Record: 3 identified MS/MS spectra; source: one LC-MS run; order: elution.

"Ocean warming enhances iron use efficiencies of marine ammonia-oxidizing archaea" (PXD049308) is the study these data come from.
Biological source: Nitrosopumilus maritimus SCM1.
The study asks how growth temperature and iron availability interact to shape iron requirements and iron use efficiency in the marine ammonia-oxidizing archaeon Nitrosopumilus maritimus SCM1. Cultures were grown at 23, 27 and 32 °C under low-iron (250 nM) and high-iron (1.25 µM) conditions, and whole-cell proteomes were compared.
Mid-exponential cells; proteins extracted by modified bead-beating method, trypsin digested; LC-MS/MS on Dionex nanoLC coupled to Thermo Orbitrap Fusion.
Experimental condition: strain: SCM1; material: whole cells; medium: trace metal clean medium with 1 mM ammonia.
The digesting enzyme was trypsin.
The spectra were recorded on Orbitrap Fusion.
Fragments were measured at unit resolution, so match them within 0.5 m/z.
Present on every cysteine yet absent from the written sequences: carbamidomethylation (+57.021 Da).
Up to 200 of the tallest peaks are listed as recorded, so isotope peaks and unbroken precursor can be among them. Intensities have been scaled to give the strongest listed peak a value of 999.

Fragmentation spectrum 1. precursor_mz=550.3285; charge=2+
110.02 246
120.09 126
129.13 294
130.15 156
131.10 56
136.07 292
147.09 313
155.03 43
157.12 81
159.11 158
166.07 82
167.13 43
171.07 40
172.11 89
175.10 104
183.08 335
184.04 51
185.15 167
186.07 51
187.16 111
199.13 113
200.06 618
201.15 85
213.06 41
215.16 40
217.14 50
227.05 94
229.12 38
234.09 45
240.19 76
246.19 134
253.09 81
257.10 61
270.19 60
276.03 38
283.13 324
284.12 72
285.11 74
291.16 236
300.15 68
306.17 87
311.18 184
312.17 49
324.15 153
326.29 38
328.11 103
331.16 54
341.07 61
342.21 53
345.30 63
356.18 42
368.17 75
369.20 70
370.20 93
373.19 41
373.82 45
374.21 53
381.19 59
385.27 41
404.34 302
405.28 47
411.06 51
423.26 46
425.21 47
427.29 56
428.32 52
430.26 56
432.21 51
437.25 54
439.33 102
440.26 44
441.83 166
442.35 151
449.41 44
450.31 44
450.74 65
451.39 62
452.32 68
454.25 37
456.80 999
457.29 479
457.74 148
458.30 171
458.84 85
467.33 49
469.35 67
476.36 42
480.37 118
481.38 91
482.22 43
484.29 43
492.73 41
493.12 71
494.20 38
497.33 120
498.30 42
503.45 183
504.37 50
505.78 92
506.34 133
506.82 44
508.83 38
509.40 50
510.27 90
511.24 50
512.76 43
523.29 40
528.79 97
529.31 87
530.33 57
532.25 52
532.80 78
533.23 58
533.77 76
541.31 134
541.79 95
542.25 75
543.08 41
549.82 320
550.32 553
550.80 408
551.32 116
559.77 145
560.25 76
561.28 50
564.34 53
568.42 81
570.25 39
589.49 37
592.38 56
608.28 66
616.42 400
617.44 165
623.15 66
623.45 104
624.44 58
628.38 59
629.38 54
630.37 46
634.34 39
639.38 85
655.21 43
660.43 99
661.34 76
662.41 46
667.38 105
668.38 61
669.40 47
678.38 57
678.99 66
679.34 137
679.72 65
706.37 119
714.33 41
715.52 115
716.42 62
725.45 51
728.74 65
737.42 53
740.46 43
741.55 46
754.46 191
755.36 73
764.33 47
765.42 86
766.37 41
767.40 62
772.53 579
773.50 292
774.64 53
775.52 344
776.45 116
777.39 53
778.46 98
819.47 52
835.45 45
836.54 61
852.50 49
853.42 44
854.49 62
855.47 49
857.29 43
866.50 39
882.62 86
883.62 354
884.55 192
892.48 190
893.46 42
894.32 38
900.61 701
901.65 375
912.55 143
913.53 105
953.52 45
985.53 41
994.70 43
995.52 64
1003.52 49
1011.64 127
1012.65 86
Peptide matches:
* AQQGVLVIGSK (prob. 99%)
Modified residues: none; Mass error: +2.5 ppm; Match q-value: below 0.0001; Protein's organism: Nitrosopumilus maritimus
Marked peaks: 900.61 (y9); 200.06 (b2); 772.53 (y8); 616.42 (y6); 901.65 (y9 isotope); 183.08 (b2-NH3); 147.09 (y1); 404.34 (y4); 129.13 (y1-H2O); 773.50 (y8 isotope); 291.16 (y3); 754.46 (y8-H2O); 311.18 (b3-NH3); 503.45 (y5); 617.44 (y6 isotope); 541.31 (p-H2O²⁺); 1011.64 (y10-NH3); 715.52 (y7); 328.11 (b3); 172.11 (a2); 1012.65 (y10-NH3 isotope); 368.17 (b4-NH3); 755.36 (y8-H2O isotope); 300.15 (a3); 716.42 (y7 isotope); 678.38 (b7-H2O); 217.14 (y2-NH3); 504.37 (y5 isotope); 405.28 (y4 isotope); 953.52 (b10); 234.09 (y2); 484.29 (b5); 385.27 (b4); 866.50 (b9)

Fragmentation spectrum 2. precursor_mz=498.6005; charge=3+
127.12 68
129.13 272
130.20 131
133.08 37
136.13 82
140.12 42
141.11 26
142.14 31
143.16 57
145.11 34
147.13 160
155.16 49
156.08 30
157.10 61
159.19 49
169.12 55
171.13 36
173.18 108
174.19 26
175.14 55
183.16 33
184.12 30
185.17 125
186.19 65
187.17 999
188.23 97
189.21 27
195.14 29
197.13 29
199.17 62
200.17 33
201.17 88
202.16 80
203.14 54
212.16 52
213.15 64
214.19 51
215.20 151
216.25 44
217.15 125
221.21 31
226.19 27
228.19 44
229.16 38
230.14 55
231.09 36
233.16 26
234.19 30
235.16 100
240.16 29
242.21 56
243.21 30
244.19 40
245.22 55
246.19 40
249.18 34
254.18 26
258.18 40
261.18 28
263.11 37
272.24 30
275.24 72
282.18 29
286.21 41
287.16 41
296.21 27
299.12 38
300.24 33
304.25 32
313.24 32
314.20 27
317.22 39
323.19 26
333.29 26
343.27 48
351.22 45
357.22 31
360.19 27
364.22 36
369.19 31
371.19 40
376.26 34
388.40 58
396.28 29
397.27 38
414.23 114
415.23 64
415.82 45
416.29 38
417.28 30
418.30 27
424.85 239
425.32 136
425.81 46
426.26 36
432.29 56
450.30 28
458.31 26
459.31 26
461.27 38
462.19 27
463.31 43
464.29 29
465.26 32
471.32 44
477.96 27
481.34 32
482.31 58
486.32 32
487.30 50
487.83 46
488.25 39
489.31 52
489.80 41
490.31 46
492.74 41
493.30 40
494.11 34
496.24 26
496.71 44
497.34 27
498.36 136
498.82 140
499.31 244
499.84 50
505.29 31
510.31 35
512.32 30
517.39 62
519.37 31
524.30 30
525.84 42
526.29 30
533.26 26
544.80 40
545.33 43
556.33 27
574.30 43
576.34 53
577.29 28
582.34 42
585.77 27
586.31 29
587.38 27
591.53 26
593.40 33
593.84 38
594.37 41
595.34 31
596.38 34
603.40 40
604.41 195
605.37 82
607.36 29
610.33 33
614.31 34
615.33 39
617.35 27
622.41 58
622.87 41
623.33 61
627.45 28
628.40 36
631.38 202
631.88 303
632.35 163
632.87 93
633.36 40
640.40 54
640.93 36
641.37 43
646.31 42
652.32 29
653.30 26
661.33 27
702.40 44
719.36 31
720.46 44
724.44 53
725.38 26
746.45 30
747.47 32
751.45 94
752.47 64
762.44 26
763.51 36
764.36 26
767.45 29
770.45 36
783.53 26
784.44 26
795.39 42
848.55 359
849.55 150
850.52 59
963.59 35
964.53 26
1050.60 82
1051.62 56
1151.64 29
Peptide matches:
* TIQTSDPFSELKK (prob. 99%)
Modified residues: none; Mass error: +1.6 ppm; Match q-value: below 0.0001; Protein's organism: Nitrosopumilus maritimus
Marked peaks: 187.17 (a2); 848.55 (y7); 129.13 (y1-H2O); 424.85 (y7²⁺); 631.38 (y11-H2O²⁺); 604.41 (y5); 147.13 (y1); 215.20 (b2); 849.55 (y7 isotope); 751.45 (y6); 605.37 (y5 isotope); 1050.60 (y9); 275.24 (y2); 517.39 (y4); 1051.62 (y9 isotope); 343.27 (b3); 646.31 (b6); 963.59 (y8); 1151.64 (y10); 964.53 (y8 isotope)

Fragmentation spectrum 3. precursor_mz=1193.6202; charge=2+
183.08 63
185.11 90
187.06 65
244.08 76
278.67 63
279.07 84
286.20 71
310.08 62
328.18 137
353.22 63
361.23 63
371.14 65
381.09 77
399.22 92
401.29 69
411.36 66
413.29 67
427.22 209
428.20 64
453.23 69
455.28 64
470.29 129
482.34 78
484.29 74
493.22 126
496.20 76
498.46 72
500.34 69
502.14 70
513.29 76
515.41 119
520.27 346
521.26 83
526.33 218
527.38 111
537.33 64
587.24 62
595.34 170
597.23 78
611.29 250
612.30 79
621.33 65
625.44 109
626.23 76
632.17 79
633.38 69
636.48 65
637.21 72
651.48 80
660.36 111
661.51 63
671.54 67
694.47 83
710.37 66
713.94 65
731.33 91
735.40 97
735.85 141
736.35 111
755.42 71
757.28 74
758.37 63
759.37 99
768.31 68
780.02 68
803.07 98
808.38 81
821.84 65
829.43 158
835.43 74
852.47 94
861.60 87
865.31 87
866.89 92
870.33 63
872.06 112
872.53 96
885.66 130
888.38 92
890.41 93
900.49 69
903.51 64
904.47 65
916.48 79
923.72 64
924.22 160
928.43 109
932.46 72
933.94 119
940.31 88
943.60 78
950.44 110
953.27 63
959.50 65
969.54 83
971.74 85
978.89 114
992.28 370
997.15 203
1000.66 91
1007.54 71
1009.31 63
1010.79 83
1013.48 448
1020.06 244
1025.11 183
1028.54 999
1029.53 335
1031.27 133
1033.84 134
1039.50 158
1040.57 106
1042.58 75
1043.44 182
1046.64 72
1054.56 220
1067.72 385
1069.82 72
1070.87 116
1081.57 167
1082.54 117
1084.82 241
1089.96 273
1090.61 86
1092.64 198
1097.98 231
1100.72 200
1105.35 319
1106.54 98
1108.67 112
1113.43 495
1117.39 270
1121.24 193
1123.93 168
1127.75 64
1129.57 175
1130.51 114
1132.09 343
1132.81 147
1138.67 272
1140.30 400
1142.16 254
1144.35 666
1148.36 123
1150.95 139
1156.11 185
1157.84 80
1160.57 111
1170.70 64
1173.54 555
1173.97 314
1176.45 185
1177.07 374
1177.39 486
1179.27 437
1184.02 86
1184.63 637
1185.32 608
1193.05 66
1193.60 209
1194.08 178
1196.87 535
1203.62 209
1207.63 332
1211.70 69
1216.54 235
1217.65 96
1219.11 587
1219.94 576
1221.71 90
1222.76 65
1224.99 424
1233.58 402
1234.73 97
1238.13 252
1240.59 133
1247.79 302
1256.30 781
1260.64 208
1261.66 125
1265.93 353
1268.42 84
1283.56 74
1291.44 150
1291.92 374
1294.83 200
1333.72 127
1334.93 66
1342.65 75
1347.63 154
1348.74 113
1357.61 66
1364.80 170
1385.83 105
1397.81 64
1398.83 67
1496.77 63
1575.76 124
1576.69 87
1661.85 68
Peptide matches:
* VDLVVVSVDLSMTPPVLEDCAK (prob. 99%)
Modified residues: only the fixed ones; Mass error: +3.6 ppm; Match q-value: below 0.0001; Protein's organism: Nitrosopumilus maritimus
Marked peaks: 1028.54 (y9); 1144.35 (y21²⁺); 1184.63 (p-H2O²⁺); 1029.53 (y9 isotope); 526.33 (b5); 427.22 (b4); 1260.64 (y11); 1129.57 (y10); 1039.50 (b10); 1347.63 (y12); 328.18 (b3); 493.22 (y4); 1261.66 (y11 isotope); 1575.76 (y14); 1130.51 (y10 isotope); 1348.74 (y12 isotope); 1108.67 (b11-H2O); 625.44 (b6); 1040.57 (b10 isotope); 735.40 (y6); 399.22 (a4); 1576.69 (y14 isotope); 694.47 (b7-H2O); 498.46 (a5); 187.06 (a2); 428.20 (b4 isotope); 361.23 (y3-NH3); 310.08 (b3-H2O)